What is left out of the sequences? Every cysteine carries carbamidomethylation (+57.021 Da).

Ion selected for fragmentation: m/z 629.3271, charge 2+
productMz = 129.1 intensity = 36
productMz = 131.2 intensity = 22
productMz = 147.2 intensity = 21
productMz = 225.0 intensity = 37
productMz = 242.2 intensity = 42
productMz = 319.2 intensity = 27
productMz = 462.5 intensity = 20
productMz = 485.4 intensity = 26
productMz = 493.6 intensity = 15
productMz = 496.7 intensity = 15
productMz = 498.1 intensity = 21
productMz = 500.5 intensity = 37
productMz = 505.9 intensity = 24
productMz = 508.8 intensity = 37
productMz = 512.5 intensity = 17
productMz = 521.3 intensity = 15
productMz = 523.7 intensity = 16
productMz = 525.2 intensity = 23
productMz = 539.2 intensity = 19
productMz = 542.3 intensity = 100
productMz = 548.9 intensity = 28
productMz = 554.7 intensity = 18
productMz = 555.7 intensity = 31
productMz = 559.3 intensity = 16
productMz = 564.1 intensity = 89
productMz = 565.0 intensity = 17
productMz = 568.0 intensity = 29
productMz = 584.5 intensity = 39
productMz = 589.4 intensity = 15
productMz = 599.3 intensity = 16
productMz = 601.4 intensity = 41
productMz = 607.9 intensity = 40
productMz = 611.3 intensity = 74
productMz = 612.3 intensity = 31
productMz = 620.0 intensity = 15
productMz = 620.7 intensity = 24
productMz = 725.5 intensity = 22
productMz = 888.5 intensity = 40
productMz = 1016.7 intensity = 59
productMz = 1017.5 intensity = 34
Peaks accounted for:
m/z 147.2: y1 +K
m/z 319.2: y3 +AT
m/z 611.3: y5 +YE
m/z 725.5: y6 +N
m/z 888.5: y7 +Y
m/z 1016.7: y8 +K
m/z 508.8: y8^2
m/z 242.2: b2 +IQ
m/z 505.9: b8^2
m/z 129.1: y1-18
m/z 612.3: y5 13C
m/z 1017.5: y8 13C
Proposed sequence: IQKYNYEATK [99%]
Calculated monoisotopic mass: 1256.6401 Da | Precursor error: -0.4 ppm | Explained intensity: 36% | Source protein: 5,6,7,8-tetrahydromethanopterin hydro-lyase (Mchl_2169, B7KXE2) | Observed mass: 1256.640 Da | Order not shown by the fragments: I1-Q2, Y6-E7

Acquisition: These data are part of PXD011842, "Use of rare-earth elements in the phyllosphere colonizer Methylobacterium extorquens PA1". The analysed material came from Methylorubrum extorquens PA1. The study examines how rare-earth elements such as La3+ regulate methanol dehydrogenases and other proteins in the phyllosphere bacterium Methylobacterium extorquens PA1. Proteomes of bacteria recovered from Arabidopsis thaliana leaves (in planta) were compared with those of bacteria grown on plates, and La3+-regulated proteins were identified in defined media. The sample: strain: PA1; material: bacterial cells. Digested with trypsin. Note that the data were acquired on Orbitrap Fusion with HCD fragmentation. Fragment tolerance: 0.5 m/z.